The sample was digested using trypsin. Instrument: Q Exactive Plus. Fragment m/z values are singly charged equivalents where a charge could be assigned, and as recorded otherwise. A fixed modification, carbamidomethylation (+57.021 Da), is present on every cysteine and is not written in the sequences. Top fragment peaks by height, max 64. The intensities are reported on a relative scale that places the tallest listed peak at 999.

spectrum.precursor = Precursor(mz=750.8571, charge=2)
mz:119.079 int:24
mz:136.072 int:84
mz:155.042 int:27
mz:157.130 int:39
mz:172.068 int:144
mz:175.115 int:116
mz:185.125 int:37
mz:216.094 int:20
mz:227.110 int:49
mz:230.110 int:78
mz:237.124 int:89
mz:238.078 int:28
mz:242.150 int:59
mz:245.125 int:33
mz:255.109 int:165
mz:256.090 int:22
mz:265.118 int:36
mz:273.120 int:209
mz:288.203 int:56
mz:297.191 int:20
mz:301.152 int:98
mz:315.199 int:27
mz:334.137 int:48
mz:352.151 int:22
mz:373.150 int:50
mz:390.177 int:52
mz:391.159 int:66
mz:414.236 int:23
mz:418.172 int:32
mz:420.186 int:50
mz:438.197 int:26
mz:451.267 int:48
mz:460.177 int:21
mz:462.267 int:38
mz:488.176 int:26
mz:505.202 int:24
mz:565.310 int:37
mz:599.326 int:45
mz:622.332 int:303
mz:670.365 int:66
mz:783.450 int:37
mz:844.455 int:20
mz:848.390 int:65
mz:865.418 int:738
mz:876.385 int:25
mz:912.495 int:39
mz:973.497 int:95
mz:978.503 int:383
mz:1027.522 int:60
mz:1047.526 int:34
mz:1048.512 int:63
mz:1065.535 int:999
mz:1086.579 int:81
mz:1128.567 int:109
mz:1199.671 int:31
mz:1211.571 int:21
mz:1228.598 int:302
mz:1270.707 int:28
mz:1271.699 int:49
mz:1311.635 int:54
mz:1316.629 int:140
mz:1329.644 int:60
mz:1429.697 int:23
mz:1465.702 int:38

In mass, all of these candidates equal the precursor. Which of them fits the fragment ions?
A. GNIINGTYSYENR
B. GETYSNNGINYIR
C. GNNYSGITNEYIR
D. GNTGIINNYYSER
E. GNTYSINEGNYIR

E

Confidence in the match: very strong
Annotated peaks:
y9	1065.535
y7	865.418
y8	978.503
y5	622.332
y10	1228.598
b3	273.120
b3-H2O	255.109
int. TY-CO	237.124
y7-NH3	848.390
y9-NH3	1048.512
y11	1329.644
y2	288.203
y11-H2O	1311.635
int. TYS-H2O	334.137
y3	451.267
y4	565.310
int. TY	265.118
y9-H2O	1047.526
a3	245.125
b4-H2O	418.172
b5-H2O	505.202
int. TYS	352.151
y10-NH3	1211.571